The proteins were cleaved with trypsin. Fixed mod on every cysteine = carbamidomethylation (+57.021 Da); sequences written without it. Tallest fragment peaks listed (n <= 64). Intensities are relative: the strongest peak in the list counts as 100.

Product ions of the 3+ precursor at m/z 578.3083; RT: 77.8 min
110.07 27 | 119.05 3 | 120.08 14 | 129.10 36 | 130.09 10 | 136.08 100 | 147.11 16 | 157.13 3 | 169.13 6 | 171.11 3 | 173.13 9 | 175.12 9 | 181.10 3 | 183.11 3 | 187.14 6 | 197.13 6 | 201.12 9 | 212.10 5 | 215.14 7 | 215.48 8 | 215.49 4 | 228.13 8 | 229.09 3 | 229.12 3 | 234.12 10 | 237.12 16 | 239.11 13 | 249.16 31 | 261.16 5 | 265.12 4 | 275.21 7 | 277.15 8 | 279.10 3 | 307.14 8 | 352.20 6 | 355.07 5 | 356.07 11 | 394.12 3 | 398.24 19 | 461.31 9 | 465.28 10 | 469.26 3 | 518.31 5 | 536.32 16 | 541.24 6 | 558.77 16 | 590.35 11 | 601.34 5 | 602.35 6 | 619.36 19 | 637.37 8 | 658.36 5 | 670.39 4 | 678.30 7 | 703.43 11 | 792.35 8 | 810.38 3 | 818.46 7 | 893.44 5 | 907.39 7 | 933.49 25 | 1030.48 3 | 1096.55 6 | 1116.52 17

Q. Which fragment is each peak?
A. {"y_1": 147.11, "y_2": 275.21, "y_4": 461.31, "y_5": 590.35, "y_6": 703.43, "y_7": 818.46, "y_8": 933.49, "y_9": 1096.55, "b_2": 239.11, "b_3": 352.20, "b_4": 465.28, "b_5": 536.32, "b_6": 637.37, "b_9": 1030.48, "y_1-H2O": 129.10, "y_1-NH3": 130.09, "b_5-H2O": 518.31, "b_6-H2O": 619.36, "int(TL-CO)": 187.14, "int(TL-H2O)": 197.13, "int(DI-CO)": 201.12, "int(TL)": 215.14, "int(DI)": 229.12, "int(TY-CO)": 237.12, "int(TY)": 265.12, "int(YN[Deamidated])": 279.10, "int(YN[Deamidated]D)": 394.12, "immonium H": 110.07, "immonium Y": 136.08}

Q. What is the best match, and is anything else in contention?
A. HTLLATYN[Deamidated]DIESVKK
Estimated probability: 99%

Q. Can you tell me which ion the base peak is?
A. The peak at m/z 136.08 belongs to immonium Y, i.e. the immonium ion of tyrosine.

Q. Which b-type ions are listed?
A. b2, b3, b4, b5, b6 and b9.

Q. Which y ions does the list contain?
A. y1, y2, y4, y5, y6, y7, y8 and y9.

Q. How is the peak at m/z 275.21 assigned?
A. Ion y_2 is the peak at m/z 275.21: the last 2 residues (KK), charge 1+.